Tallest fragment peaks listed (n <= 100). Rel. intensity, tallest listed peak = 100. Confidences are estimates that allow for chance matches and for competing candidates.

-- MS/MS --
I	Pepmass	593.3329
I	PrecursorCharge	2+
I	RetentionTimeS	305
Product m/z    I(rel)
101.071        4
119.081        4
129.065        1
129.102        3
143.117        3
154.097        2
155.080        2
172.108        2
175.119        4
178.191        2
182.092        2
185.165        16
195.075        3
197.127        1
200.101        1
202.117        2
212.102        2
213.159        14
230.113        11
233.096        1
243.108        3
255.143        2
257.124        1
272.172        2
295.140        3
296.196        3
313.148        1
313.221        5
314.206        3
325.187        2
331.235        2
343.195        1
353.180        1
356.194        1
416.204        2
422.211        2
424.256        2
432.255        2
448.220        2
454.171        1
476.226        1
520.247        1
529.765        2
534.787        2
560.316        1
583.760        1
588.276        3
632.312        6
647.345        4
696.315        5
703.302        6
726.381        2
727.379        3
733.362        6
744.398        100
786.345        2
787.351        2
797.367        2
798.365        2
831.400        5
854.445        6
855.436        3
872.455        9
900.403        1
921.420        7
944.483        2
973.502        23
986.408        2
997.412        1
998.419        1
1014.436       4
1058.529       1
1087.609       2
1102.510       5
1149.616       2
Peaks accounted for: y(7) (744.398), y(9) (973.502), a(2) (185.165), b(2) (213.159), int(TQ) (230.113), y(8) (872.455), y(8)-18 (854.445), y(1) (175.119), imm(Q) (101.071), y(6) (647.345), b(3) (314.206), int(QPS-18) (295.140), y(8)-17 (855.436), b(3)-18 (296.196), int(TQ-18) (212.102), y(4) (432.255), int(LTQ-18) (325.187), y(7)-18 (726.381), b(4)-18 (424.256), y(10)-18^2 (534.787), int(TQ-28) (202.117), y(5) (560.316), int(LTQ) (343.195), int(QPS) (313.148)
Candidates:
* VLTQPSQSAVR (prob. 99%)
Monoisotopic mass: 1184.6513 Da
Explained intensity: 64%
Cleavages seen: 7 of 10
Residues whose order the peaks leave open: V1-L2, S8-V10

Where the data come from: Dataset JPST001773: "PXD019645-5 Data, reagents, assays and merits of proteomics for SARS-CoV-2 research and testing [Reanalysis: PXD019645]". Enzymatic digestion was performed using trypsin. Mass spectrometer: Orbitrap Fusion Lumos.